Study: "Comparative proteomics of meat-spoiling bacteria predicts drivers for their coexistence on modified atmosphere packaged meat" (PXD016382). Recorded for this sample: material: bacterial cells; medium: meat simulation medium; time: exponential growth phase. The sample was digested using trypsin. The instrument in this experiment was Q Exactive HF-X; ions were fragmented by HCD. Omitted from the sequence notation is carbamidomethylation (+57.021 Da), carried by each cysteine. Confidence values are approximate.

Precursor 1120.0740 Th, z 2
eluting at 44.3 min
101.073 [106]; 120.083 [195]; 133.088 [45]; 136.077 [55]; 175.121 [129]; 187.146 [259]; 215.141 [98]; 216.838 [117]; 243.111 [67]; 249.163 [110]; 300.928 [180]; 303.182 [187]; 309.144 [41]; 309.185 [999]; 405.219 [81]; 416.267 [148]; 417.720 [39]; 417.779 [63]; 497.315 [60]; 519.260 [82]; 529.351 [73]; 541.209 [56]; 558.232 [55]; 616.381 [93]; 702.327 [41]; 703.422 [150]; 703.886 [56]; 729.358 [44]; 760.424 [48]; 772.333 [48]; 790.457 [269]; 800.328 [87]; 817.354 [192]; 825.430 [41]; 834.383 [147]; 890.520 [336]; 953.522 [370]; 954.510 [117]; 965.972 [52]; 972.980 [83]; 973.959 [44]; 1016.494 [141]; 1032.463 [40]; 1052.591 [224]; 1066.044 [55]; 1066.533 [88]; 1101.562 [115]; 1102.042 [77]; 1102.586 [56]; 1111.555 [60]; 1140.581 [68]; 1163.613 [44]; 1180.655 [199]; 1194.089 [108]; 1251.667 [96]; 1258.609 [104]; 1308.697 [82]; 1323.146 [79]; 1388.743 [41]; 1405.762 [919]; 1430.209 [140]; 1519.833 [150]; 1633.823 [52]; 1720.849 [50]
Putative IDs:
1. YLQNSNNPGAQVYSSSLIQR	firm
Modified residues: none; Calculated monoisotopic mass: 2238.1029 Da; Share of listed intensity explained: 51%; Backbone bonds with an ion: 17 of 19; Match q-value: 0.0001
Annotated peaks:
  175.121 y1
  303.182 y2
  416.267 y3
  529.351 y4
  616.381 y5
  703.422 y6
  790.457 y7
  953.522 y8
  1052.591 y9
  1180.655 y10
  1251.667 y11
  1308.697 y12
  1405.762 y13
  1519.833 y14
  1633.823 y15
  1720.849 y16
  405.219 b3
  519.260 b4
  834.383 b7
  1163.613 y10-NH3
  1388.743 y13-NH3
  972.980 y18-H2O 2+
  702.327 b6-H2O
  817.354 b7-NH3
  249.163 a2
  1111.555 precursor-NH3 2+
  243.111 internal QN
  101.073 imm Q
  136.077 imm Y